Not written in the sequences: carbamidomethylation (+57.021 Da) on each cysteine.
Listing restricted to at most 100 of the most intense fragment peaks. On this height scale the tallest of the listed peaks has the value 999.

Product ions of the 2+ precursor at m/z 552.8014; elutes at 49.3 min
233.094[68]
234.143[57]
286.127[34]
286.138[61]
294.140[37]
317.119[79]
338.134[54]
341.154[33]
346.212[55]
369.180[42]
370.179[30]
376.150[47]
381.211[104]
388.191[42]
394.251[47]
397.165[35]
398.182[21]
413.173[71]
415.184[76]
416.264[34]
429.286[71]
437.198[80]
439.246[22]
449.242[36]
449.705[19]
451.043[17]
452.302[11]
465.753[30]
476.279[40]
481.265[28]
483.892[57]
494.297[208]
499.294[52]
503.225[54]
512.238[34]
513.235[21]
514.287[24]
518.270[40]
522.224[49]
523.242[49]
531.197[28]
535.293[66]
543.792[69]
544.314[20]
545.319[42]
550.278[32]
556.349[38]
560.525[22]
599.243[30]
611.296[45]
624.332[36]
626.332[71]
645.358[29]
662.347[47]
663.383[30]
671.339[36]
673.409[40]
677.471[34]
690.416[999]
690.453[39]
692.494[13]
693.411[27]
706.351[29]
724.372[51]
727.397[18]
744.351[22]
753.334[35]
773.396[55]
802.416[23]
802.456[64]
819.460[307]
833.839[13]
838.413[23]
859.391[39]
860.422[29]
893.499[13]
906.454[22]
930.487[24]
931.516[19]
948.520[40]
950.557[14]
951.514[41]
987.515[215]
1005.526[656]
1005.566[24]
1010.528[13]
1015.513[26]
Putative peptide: VGEEPVLFSK
How sure: 99%
Molecular formula: C51H81N11O16
Error: +1.8 ppm
Intensity explained: 54%
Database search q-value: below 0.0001
Source protein: Outer membrane protein assembly factor BamA (SAMN05444388_11393, A0A1M5UC54)
Residues: 106-115
Precursor neutral mass: 1103.588 Da
Fragment ions: 234.143 is y2+ +SK; 381.211 is y3+ +F; 494.297 is y4+ +L; 690.416 is y6+ +PV; 819.460 is y7+ +E; 948.520 is y8+ +E; 1005.526 is y9+ +G; 286.138 is b3+ +VGE; 415.184 is b4+ +E; 512.238 is b5+ +P; 611.296 is b6+ +V; 476.279 is y4-H2O+; 930.487 is y8-H2O+; 465.753 is y8-H2O++; 987.515 is y9-H2O+; 397.165 is b4-H2O+; 543.792 is parent-H2O++; 544.314 is int. PVLFS

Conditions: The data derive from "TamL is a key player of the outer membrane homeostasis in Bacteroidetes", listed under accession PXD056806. Taxonomy: Flavobacterium johnsoniae. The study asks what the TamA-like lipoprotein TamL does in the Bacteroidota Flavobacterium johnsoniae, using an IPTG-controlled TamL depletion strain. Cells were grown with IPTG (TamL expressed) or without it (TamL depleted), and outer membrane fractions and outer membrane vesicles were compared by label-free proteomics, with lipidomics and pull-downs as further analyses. Cleaved with trypsin. The mass spectrometer used for acquisition was timsTOF Pro.